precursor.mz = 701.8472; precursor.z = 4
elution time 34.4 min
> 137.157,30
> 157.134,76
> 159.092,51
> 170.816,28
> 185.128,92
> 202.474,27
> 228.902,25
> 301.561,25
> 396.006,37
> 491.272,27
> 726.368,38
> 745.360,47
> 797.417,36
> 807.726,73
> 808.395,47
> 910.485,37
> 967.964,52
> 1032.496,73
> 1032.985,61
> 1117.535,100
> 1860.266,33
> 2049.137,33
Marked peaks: y(6) = 726.37; y(7) +A = 797.42; y(8) +L = 910.49; y(9) 2+ +A = 491.27; y(17) 2+ = 967.96; y(18) 2+ +E = 1032.50; y(20) 2+ +GL = 1117.54; y(20) 3+ = 745.36; b(2) +IA = 185.13; a(2) = 157.13; immonium W = 159.09
Interpretation: IAAEWGLEDTDTKETYALAHELAEK, probability 90%
Chemical formula: C124H190N30O44 | Calculated monoisotopic mass: 2803.3552 Da | Bond coverage: 8 of 24 | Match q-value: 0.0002 | Taxon: Eubacterium maltosivorans | Precursor neutral mass: 2803.360 Da | Order taken from the database: I1-A2, A3-W5, G6-L7, D9-Y16, H20-K25

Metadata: Sample: Eubacterium maltosivorans. Sample details: material: cells; medium: basal medium with 2.5 g/L peptone and 2.5 g/L yeast extract; time: late exponential phase. Proteolytic enzyme: trypsin. The peptide ions were fragmented by HCD; the mass spectrometer was Orbitrap Exploris 480.